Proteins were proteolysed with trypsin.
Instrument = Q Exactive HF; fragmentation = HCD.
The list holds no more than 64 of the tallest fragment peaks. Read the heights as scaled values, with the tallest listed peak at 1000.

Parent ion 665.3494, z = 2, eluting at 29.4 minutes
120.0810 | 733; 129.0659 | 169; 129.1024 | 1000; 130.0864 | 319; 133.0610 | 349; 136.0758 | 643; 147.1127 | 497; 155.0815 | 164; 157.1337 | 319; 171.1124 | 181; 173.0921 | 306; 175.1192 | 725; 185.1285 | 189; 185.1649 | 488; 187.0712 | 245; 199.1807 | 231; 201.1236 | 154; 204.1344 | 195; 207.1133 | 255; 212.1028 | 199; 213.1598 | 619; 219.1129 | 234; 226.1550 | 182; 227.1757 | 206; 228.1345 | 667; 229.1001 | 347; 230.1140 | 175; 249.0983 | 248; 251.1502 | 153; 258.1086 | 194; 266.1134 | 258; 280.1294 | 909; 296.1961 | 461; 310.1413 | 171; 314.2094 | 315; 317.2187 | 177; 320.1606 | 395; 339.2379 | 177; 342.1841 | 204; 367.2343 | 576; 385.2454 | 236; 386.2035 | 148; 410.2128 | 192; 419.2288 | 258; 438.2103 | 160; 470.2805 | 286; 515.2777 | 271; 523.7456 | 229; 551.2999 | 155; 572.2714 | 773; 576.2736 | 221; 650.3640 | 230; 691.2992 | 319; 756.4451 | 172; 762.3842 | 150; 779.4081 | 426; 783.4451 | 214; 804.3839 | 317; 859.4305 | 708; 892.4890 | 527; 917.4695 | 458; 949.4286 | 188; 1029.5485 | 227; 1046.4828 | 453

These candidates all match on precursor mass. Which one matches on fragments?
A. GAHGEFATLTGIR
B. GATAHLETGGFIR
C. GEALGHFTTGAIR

The answer is B.

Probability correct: 99%
Annotated peaks: 175.1192 y1 | 650.3640 y6 | 779.4081 y7 | 892.4890 y8 | 1029.5485 y9 | 515.2777 y9²⁺ | 129.0659 b2 | 230.1140 b3 | 438.2103 b5 | 551.2999 b6 | 762.3842 y7-NH3 | 212.1028 b3-H2O | 410.2128 a5 | 120.0810 imm F